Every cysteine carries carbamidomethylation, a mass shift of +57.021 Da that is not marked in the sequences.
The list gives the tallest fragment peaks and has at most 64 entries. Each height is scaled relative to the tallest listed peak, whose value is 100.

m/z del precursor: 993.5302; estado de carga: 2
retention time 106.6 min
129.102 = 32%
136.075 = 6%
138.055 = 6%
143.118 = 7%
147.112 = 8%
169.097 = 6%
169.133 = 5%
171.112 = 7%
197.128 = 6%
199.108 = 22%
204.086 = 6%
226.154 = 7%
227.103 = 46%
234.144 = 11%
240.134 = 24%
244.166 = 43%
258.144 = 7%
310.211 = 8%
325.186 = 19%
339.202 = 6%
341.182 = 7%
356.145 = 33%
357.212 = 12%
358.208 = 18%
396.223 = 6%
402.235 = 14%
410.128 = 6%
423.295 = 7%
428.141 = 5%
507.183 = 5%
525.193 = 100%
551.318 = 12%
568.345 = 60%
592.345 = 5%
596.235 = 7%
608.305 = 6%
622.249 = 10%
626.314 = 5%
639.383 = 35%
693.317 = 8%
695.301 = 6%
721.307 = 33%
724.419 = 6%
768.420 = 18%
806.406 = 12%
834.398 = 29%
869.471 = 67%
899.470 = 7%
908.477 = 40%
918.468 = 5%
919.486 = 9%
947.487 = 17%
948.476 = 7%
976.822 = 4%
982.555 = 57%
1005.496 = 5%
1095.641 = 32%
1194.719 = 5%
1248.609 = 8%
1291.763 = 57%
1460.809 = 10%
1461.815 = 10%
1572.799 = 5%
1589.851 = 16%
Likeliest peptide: VAPEEHT(fo)VLLTEAPLNPK
Estimated probability: 85%
Molecular formula: C89H144N22O29
Bonds covered: 12 of 17
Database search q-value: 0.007
Source protein: Actin (DPMN_090914, A0A9D4L0N4)
Location: 97-114
Observed mass: 1985.046 Da
Order not shown by the fragments: V1-A2, P3-E4, H6-V8, P14-L15
Explained peaks:
mz,ion
525.193,internal-EEHT(fo)
869.471,y8+
568.345,y5+
982.555,y9+
227.103,internal-PE
244.166,y2+
908.477,y16++
639.383,y6+
356.145,internal-PEE
1095.641,y10+
129.102,y1-H2O+
199.108,internal-PE-CO
325.186,internal-PLN
768.420,y7+
358.208,y3+
1589.851,y14+
551.318,y5-NH3+
622.249,internal-PEEHT(fo)
1461.815,y13+ isotope
1460.809,y13+
147.112,y1+
143.118,a2+
171.112,b2+
341.182,y3-NH3+
899.470,y16-H2O++
226.154,y2-H2O+
169.097,internal-AP
396.223,internal-APLN

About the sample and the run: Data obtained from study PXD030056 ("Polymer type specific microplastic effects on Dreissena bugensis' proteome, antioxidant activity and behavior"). The specimen is from Dreissena rostriformis bugensis. Conditions of this sample: material: digestive gland. Protein cleavage by trypsin. Instrument: Q Exactive HF-X.